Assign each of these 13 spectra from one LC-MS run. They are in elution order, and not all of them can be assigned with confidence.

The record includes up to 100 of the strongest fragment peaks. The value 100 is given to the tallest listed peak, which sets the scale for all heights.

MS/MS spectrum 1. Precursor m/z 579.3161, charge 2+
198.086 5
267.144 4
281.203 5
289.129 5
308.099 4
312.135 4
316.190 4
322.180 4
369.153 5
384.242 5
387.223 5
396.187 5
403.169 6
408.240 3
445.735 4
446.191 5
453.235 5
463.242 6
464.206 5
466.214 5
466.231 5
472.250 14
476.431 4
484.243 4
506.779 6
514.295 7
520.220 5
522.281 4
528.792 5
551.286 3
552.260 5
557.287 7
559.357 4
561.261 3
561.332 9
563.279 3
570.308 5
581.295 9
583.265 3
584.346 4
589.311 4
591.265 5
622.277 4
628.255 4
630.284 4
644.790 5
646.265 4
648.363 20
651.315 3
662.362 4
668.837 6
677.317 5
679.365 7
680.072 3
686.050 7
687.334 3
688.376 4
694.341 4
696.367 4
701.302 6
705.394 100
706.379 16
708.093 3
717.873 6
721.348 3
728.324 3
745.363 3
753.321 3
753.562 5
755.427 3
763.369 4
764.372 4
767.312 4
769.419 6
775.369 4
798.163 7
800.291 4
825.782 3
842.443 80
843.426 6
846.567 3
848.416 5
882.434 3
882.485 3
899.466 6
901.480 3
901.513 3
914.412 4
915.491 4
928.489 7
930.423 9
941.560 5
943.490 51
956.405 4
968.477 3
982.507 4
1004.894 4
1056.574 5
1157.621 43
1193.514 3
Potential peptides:
1) TLTHGSVVSTR | 99%
Mods: none
Monoisotopic mass: 1156.6200 Da
Precursor mass error: -2.1 ppm
Intensity explained: 47%
Interpreted peaks: 561.332 [y5], 648.363 [y6], 705.394 [y7], 842.443 [y8], 943.490 [y9], 472.250 [y9^2], 1056.574 [y10], 528.792 [y10^2], 316.190 [b3], 696.367 [b7], 463.242 [y9-H2O^2], 570.308 [prec-H2O^2], 1157.621 [prec], 387.223 [internal-VVST]

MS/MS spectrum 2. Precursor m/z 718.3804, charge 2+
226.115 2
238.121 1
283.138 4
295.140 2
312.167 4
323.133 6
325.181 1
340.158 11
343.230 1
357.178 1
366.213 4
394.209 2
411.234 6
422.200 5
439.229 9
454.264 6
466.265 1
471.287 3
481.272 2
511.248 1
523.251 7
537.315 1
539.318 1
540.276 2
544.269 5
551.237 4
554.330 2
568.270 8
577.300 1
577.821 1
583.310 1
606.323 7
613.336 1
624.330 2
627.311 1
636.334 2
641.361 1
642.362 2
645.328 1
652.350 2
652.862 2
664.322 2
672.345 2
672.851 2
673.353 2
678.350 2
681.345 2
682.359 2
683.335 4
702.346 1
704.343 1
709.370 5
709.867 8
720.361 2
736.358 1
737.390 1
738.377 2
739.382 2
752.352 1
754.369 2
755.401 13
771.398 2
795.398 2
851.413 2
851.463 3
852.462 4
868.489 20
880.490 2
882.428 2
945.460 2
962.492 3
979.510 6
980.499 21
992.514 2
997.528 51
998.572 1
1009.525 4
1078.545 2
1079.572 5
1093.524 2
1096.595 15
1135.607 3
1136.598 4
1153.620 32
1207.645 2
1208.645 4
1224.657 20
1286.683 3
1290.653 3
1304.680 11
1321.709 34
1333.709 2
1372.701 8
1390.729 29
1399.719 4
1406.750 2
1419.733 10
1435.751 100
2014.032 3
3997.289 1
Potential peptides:
1) NNLPELNEQ[-17.0265]ILR | 40%
2) anything else | 60%
Interpreted peaks: 641.361 [y5], 755.401 [y6], 868.489 [y7], 997.528 [y8], 1321.709 [y11], 439.229 [b4], 568.270 [b5], 795.398 [b7], 624.330 [y5-NH3], 737.390 [y6-H2O], 738.377 [y6-NH3], 851.463 [y7-NH3], 979.510 [y8-H2O], 980.499 [y8-NH3], 1304.680 [y11-NH3], 652.350 [y11-H2O^2], 422.200 [b4-NH3], 551.237 [b5-NH3], 664.322 [b6-NH3], 411.234 [a4], 540.276 [a5], 709.370 [prec-H2O^2], 709.867 [prec-NH3^2], 1435.751 [prec], 357.178 [internal-ELN]

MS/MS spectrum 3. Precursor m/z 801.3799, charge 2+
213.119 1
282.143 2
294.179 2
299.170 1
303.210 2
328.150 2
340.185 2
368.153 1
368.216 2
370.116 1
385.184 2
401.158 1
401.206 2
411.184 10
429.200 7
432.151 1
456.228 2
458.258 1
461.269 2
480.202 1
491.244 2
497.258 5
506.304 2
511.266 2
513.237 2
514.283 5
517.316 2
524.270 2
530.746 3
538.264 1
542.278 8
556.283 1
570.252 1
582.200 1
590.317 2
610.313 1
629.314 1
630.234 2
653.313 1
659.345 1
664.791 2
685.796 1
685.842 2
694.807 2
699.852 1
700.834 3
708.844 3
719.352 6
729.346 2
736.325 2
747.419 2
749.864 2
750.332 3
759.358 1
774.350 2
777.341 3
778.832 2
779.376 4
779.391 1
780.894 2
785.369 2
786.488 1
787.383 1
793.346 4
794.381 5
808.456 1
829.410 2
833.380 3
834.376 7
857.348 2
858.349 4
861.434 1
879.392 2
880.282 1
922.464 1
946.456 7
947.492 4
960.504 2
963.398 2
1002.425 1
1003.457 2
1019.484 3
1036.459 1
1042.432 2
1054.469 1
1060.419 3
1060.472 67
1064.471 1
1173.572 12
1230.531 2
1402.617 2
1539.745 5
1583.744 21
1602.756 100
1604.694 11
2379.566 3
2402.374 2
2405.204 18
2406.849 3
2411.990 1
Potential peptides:
1) EGLELPEDEEE[+57.0215]KK | 40%
2) EGLELPEDEEEK[+57.0215]K | 30%
3) anything else | 30%
The peaks do not settle the modification site.
Interpreted peaks (best match): 461.269 [y3], 590.317 [y4], 719.352 [y5], 834.376 [y6], 1060.472 [y8], 530.746 [y8^2], 1173.572 [y9], 429.200 [b4], 542.278 [b5], 282.143 [b3-H2O], 411.184 [b4-H2O], 524.270 [b5-H2O], 514.283 [a5], 340.185 [internal-ELP]

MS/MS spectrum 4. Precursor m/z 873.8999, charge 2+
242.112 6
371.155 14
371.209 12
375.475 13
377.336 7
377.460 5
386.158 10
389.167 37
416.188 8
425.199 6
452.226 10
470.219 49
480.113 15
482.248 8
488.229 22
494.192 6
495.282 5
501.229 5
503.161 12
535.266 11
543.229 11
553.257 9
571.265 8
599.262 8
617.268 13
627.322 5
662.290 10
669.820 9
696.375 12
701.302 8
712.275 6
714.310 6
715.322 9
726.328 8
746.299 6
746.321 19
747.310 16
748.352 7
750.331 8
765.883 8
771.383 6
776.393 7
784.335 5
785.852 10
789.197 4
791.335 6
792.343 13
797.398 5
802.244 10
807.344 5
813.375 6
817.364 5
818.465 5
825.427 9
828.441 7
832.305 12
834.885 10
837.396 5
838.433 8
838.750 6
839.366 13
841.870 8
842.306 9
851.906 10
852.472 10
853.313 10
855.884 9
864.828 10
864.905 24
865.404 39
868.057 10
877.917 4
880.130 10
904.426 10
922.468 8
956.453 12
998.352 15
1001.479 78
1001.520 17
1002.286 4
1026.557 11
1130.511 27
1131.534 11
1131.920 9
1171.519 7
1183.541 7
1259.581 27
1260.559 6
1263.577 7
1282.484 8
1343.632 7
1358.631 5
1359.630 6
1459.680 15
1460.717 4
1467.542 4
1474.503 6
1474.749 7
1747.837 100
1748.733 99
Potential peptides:
1) [+57.0215]-TETVEEPLEEDEAAK | 70%
2) anything else | 30%
Interpreted peaks: 662.290 [y6], 791.335 [y7], 904.426 [y8], 1001.479 [y9], 1130.511 [y10], 1259.581 [y11], 1358.631 [y12], 1459.680 [y13], 389.167 [b3], 488.229 [b4], 617.268 [b5], 746.321 [b6], 956.453 [b8], 785.852 [y14-H2O^2], 371.155 [b3-H2O], 470.219 [b4-H2O], 599.262 [b5-H2O], 864.905 [prec-H2O^2], 503.161 [internal-EEDE], 865.404 [prec-H2O^2 M+1], 1359.630 [y12 M+1]

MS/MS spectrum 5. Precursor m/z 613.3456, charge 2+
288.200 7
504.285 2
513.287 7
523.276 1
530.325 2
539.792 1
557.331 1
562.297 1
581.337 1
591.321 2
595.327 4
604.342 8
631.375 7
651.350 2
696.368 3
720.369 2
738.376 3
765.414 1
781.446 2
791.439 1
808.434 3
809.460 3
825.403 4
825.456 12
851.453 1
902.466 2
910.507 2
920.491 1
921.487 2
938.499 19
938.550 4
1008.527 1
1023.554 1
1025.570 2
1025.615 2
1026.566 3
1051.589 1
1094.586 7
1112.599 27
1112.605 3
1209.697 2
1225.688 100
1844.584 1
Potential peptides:
1) LSSLH[+57.0215]TLELR | 90%
Mods: carbamidomethylation on H5
Monoisotopic mass: 1224.6826 Da
Precursor mass error: -4.9 ppm
Intensity explained: 75%
Interpreted peaks: 288.200 [y2], 530.325 [y4], 631.375 [y5], 825.456 [y6], 938.550 [y7], 1025.570 [y8], 513.287 [y8^2], 1112.605 [y9], 595.327 [b5], 696.368 [b6], 809.460 [b7], 938.499 [b8], 1051.589 [b9], 808.434 [y6-NH3], 1008.527 [y8-NH3], 504.285 [y8-H2O^2], 1094.586 [y9-H2O], 791.439 [b7-H2O], 920.491 [b8-H2O], 604.342 [prec-H2O^2], 1225.688 [prec]

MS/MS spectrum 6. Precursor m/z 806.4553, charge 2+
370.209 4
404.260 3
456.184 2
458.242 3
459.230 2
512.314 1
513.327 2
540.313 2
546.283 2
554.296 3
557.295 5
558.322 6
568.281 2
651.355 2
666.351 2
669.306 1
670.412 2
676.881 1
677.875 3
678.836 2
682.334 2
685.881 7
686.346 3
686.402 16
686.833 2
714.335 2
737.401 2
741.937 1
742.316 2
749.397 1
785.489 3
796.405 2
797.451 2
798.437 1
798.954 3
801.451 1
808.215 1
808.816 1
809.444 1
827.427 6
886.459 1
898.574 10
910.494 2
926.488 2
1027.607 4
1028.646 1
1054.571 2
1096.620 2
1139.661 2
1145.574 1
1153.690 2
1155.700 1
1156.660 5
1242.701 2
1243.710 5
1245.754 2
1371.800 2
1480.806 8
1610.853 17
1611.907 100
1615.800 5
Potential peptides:
1) LQQSGAELVKPGASVK | 90%
Mods: none
Monoisotopic mass: 1610.8992 Da
Precursor mass error: -1.9 ppm
Intensity explained: 58%
Interpreted peaks: 558.322 [y6], 785.489 [y8], 898.574 [y9], 1027.607 [y10], 1242.701 [y13], 685.881 [y14^2], 370.209 [b3], 714.335 [b7], 827.427 [b8], 926.488 [b9], 1054.571 [b10], 540.313 [y6-H2O], 676.881 [y14-H2O^2], 1480.806 [y15-H2O], 568.281 [b6-NH3], 686.346 [a7], 797.451 [prec-H2O^2], 1611.907 [prec]

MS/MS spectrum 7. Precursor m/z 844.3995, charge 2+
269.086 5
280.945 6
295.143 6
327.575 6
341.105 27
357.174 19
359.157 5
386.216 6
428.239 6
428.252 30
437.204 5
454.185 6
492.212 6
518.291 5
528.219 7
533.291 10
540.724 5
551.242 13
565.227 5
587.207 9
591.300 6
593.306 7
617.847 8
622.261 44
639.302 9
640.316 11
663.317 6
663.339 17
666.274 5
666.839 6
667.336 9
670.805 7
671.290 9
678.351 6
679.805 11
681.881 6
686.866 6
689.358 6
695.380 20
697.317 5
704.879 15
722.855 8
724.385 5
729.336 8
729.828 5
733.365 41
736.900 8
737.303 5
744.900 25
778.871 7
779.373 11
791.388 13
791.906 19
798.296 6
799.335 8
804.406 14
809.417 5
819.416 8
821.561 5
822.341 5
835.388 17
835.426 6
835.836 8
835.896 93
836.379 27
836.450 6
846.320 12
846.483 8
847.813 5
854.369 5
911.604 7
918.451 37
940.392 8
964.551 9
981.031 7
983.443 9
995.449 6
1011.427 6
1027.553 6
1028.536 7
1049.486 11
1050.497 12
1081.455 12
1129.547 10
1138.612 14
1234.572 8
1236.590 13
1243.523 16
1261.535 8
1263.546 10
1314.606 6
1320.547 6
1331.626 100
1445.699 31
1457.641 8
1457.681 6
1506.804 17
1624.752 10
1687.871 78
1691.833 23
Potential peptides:
1) QDLPNAMNAAEITD[+57.0215]K | 65%
2) anything else | 35%
Interpreted peaks: 533.291 [y4], 733.365 [y6], 804.406 [y7], 918.451 [y8], 1049.486 [y9], 1234.572 [y11], 1331.626 [y12], 722.855 [y13^2], 357.174 [b3], 639.302 [b6], 1314.606 [y12-NH3], 437.204 [b4-NH3], 551.242 [b5-NH3], 835.388 [prec-H2O^2], 835.896 [prec-NH3^2], 528.219 [internal-PNAMN], 1050.497 [y9 M+1]

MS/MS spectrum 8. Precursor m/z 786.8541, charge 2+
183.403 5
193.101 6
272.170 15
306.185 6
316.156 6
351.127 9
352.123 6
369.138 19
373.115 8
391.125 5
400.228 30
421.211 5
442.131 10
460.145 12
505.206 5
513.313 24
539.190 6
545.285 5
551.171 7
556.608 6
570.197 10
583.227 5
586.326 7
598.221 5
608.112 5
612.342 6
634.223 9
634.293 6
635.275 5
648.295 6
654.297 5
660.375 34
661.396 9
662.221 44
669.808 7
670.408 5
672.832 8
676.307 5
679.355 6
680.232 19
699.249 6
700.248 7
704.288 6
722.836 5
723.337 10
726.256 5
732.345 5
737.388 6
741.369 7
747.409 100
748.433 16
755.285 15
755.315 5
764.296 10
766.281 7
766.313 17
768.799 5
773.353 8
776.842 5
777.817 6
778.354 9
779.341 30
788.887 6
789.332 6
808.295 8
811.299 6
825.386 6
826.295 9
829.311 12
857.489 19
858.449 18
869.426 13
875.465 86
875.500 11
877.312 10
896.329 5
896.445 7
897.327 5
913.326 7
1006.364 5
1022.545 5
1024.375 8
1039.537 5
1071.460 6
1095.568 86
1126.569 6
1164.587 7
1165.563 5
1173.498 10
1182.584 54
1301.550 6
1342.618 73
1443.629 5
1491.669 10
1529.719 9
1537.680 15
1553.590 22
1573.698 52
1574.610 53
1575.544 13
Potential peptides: unassigned

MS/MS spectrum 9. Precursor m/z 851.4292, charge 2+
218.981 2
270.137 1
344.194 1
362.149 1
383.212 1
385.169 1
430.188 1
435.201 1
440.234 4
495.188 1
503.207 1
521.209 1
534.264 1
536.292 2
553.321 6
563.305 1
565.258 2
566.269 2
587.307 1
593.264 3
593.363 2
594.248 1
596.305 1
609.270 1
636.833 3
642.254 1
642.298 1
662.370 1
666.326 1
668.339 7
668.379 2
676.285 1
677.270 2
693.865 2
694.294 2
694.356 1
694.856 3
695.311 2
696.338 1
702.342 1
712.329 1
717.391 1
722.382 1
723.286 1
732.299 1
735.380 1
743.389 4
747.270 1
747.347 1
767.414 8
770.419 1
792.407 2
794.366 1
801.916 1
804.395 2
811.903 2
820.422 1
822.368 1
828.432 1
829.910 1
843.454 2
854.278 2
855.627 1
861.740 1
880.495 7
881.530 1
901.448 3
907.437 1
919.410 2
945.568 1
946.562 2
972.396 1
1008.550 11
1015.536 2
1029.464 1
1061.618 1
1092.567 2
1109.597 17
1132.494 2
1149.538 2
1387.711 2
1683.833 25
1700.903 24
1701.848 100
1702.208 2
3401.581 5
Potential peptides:
1) TDVNYTQLVDLH[+57.0215]AR | 70%
2) anything else | 30%
Interpreted peaks: 440.234 [y3], 553.321 [y4], 668.339 [y5], 767.414 [y6], 880.495 [y7], 1008.550 [y8], 1109.597 [y9], 636.833 [y10^2], 693.865 [y11^2], 743.389 [y12^2], 430.188 [b4], 593.264 [b5], 694.294 [b6], 822.368 [b7], 1149.538 [b10], 536.292 [y4-NH3], 1092.567 [y9-NH3], 792.407 [y13-NH3^2], 676.285 [b6-H2O], 677.270 [b6-NH3], 1132.494 [b10-NH3], 565.258 [a5], 794.366 [a7], 1701.848 [prec]

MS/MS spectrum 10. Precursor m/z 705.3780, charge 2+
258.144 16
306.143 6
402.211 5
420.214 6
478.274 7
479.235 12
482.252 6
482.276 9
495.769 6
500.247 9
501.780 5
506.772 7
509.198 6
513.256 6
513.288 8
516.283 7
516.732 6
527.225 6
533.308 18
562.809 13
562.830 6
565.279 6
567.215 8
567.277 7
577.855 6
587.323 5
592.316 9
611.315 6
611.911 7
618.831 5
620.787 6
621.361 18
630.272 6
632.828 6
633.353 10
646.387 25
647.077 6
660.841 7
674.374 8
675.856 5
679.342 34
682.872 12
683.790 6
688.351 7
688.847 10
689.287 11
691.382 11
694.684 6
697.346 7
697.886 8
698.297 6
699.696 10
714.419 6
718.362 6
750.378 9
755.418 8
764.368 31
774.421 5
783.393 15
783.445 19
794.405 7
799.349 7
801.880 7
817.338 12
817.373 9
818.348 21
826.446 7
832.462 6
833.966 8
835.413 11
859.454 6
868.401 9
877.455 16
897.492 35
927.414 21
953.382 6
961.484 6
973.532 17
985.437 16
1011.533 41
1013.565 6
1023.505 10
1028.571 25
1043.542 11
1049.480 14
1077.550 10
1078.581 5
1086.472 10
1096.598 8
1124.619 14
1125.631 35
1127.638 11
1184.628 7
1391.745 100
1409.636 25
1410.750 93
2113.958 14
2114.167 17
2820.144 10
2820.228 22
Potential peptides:
1) [+57.0215]-EVLNNHILSWK | 65%
2) E[+57.0215]VLNNHILSWK | 5%
3) anything else | 30%
The peaks do not settle the modification site.
Interpreted peaks (best match): 533.308 [y4], 646.387 [y5], 783.445 [y6], 897.492 [y7], 1011.533 [y8], 1124.619 [y9], 562.809 [y9^2], 764.368 [b6], 877.455 [b7], 495.769 [b8^2], 1077.550 [b9], 402.211 [y3-H2O], 516.283 [y4-NH3], 859.454 [b7-H2O], 258.144 [a2], 478.274 [internal-NHIL], 479.235 [internal-LNNH]

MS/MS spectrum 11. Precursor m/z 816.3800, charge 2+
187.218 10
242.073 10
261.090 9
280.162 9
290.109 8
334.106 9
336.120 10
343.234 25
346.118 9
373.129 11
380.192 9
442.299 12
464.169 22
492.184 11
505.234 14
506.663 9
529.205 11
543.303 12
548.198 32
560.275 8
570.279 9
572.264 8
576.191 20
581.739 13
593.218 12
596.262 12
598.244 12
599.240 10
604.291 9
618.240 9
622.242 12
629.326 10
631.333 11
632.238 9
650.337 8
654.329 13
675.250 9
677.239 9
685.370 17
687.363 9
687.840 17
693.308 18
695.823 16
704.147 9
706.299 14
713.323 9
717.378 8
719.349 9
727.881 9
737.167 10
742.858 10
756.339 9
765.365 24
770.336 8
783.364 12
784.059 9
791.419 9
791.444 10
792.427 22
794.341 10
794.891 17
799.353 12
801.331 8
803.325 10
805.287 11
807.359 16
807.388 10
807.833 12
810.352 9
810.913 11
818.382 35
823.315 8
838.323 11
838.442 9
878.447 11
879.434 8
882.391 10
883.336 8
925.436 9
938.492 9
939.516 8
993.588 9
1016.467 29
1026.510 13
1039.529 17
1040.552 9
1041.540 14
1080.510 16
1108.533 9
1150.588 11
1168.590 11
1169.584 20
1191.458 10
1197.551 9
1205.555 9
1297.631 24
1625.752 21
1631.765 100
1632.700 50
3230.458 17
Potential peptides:
1) [+57.0215]-YNEETFGYEVPVK | 70%
2) anything else | 30%
Interpreted peaks: 343.234 [y3], 442.299 [y4], 791.419 [y7], 938.492 [y8], 1039.529 [y9], 1168.590 [y10], 1297.631 [y11], 464.169 [b3], 593.218 [b4], 717.378 [y6-NH3], 1150.588 [y10-H2O], 576.191 [b4-NH3], 677.239 [b5-NH3], 823.315 [b6-H2O], 807.388 [prec-H2O^2]

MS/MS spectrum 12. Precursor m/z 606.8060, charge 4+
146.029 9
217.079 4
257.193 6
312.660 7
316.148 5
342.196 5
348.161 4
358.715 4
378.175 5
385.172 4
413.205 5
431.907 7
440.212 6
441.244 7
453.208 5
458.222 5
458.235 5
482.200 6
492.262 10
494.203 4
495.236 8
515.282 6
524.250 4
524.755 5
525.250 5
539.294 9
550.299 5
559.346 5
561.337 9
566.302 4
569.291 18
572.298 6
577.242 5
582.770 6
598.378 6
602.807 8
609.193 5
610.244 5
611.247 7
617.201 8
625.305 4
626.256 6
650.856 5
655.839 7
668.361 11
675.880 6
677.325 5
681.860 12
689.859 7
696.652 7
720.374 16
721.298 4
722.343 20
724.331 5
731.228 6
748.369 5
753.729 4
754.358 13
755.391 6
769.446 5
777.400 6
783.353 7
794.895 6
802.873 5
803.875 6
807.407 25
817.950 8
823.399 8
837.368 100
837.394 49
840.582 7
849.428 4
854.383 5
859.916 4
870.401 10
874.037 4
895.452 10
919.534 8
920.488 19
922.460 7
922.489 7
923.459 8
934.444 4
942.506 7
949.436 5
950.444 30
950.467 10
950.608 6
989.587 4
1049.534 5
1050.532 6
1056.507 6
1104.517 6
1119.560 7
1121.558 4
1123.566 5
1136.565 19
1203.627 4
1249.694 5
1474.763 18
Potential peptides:
1) [+57.0215]-AVEHLDDLPGALSELSDLHAHK | 30%
2) AVEHLD[+57.0215]DLPGALSELSDLHAHK | 25%
3) AVEH[+57.0215]LDDLPGALSELSDLHAHK | 10%
4) AVE[+57.0215]HLDDLPGALSELSDLHAHK | 5%
5) anything else | 30%
The peaks do not settle the modification site.
Interpreted peaks (best match): 492.262 [y4], 720.374 [y6], 807.407 [y7], 920.488 [y8], 1049.534 [y9], 1136.565 [y10], 1474.763 [y14], 722.343 [b6], 837.368 [b7], 950.444 [b8], 524.250 [b9^2], 1104.517 [b10], 922.460 [a8], 316.148 [internal-LSD], 453.208 [internal-SDLH], 524.755 [b9^2 M+1], 1050.532 [y9 M+1]

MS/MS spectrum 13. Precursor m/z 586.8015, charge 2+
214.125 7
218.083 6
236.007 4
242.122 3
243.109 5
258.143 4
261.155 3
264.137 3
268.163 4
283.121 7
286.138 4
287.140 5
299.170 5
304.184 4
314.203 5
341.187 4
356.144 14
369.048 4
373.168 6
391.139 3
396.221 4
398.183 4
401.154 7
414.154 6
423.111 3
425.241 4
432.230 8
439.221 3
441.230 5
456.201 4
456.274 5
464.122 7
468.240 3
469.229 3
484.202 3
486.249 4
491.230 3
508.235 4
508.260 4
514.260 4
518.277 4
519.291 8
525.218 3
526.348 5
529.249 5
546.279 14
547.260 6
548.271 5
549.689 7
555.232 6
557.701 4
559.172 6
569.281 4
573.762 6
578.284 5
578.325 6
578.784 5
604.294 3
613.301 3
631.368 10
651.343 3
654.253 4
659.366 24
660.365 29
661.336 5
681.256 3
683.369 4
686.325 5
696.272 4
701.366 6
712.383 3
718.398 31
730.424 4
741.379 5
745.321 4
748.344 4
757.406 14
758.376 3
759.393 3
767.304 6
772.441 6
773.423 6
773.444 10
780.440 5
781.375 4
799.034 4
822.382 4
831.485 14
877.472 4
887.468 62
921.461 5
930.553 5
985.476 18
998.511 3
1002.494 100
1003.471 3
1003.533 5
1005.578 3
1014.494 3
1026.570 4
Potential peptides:
1) [+57.0215]-LDDLINWAR | 80%
2) anything else | 20%
Interpreted peaks: 432.230 [y3], 546.279 [y4], 659.366 [y5], 772.441 [y6], 887.468 [y7], 1002.494 [y8], 286.138 [b2], 514.260 [b4], 741.379 [b6], 998.511 [b8], 529.249 [y4-NH3], 985.476 [y8-NH3], 258.143 [a2], 373.168 [a3], 578.284 [prec-NH3^2], 578.784 [prec-NH3^2 M+1]

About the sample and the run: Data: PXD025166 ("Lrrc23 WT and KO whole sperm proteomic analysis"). This sample is of Mus musculus origin. Peptides were produced with trypsin as the protease. Analysis was carried out on timsTOF Pro.